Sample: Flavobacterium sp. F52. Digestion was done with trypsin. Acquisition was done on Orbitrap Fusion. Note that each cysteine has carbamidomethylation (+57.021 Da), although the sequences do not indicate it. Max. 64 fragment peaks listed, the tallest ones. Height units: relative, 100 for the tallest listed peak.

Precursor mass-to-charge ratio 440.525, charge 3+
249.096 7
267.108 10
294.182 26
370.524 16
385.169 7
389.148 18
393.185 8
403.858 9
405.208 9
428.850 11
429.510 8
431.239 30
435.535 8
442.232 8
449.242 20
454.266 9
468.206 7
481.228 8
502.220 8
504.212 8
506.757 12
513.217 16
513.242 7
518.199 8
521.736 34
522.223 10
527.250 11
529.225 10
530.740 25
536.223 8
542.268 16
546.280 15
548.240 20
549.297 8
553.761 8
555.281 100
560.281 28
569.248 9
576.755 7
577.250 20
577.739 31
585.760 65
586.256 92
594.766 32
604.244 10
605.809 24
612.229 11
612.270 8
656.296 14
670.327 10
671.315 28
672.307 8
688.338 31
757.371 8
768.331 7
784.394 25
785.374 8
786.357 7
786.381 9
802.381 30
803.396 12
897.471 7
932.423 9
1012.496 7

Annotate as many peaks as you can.
294.182  y2 +FK
431.239  y3 +H
560.281  y4 +E
688.338  y5 +Q
802.381  y6 +N
530.740  y8²⁺ +EE
594.766  y9²⁺ +Q
389.148  b3 +MQE
542.268  y4-H2O
670.327  y5-H2O
671.315  y5-NH3
393.185  y6-NH3²⁺
521.736  y8-H2O²⁺
522.223  y8-NH3²⁺
585.760  y9-H2O²⁺
586.256  y9-NH3²⁺
249.096  int(EH-H2O)
267.108  int(EH)

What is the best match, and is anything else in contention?
MQEENQEHFK (confidence 0.99)

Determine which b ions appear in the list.
b3.